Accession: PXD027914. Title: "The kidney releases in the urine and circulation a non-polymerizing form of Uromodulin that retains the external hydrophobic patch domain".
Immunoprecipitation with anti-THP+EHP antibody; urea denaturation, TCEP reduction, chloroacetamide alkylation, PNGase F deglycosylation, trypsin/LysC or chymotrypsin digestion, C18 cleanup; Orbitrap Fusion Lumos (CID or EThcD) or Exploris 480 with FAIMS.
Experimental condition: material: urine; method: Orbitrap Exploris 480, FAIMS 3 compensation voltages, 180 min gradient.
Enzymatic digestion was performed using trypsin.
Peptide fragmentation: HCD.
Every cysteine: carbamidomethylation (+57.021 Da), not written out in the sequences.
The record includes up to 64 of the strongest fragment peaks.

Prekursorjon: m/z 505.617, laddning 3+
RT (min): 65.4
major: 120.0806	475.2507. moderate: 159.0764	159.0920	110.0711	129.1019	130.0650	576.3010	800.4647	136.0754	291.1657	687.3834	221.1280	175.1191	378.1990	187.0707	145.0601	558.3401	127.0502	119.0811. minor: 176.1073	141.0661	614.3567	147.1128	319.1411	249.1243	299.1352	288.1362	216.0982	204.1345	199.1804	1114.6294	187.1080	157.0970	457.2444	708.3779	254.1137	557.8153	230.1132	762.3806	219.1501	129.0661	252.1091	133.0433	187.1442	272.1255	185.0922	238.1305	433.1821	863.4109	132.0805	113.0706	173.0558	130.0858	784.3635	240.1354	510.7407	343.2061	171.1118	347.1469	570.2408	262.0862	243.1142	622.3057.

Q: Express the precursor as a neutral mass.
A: The value is 1513.829 Da, the product of (m/z − 1.00728) and 3.

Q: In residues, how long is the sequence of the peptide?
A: It contains 14 residues.

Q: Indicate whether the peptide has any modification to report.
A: No reportable modification.

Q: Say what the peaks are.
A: y1 +R at 175.12, y5 at 558.34, y6 +E at 687.38, y7 +L at 800.46, y10 +GEK at 1114.63, y10^2 at 557.82, y11^2 +L at 614.36, y13^2 +GM at 708.38, b2 +VG at 157.10, b3 +M at 288.14, a2 at 129.10

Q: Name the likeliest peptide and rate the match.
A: VGMLGEKLEAAIQR
Estimated confidence: high, 99%
Lower-ranked matches: none found
Probable second peptide in the scan: DASGATFTWTPSSGK/3 at m/z 504.90, with y1 at 147.11, b2 at 187.07, y2 at 204.13, y3 at 291.17, y4 at 378.20, y5 at 475.25, y6 at 576.30, y7 at 762.38